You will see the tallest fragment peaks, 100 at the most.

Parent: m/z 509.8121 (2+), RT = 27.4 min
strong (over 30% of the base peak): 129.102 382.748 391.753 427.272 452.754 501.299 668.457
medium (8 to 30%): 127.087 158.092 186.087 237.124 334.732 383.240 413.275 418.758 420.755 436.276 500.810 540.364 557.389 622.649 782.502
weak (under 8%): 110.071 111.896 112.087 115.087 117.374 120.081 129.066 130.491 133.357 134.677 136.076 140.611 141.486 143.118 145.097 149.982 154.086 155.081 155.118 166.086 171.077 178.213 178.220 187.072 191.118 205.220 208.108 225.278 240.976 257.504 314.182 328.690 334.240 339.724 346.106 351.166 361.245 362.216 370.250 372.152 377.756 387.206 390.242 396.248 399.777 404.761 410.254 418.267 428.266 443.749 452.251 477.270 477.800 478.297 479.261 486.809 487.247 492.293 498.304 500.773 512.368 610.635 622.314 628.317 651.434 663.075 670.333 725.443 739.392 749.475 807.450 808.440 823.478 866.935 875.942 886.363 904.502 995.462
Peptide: RKAALKNAF - almost certain, 98%
Monoisotopic mass: 1017.6083 Da
Share of listed intensity explained: 43%
Bond coverage: 4 of 8
Measured neutral mass: 1017.610 Da
Residues whose order the peaks leave open: R1-L5
Assignments: imm R-NH3 (112.087), imm F (120.081), internal NA-CO (158.092), y1 (166.086), internal NA (186.087), y2 (237.124), internal KNA (314.182), b6(2+) (334.732), y3 (351.166), b7-H2O(2+) (382.748), b7-NH3(2+) (383.240), b7(2+) (391.753), b4-NH3 (410.254), b8-H2O(2+) (418.267), b8-NH3(2+) (418.758), y4 (479.261), precursor-H2O(2+) (500.810), precursor-NH3(2+) (501.299), a5 (512.368), b5 (540.364), b6-NH3 (651.434), b6 (668.457), b7 (782.502)

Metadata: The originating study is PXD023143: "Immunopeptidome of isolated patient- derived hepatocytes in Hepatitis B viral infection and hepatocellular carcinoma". Organism: Homo sapiens. HLA-I immunoprecipitation from isolated hepatocytes; peptides eluted with 0.15% TFA, 10 kDa filtered, C18/HLB desalted; nanoLC (50 cm C18, 2 h gradient) on Orbitrap Fusion Lumos, positive mode, DDA with HCD fragmentation. Recorded for this sample: extract: HLA-I bound peptides (immunoprecipitation). The peptides were measured without protease digestion. Acquisition: HCD on Orbitrap Fusion Lumos.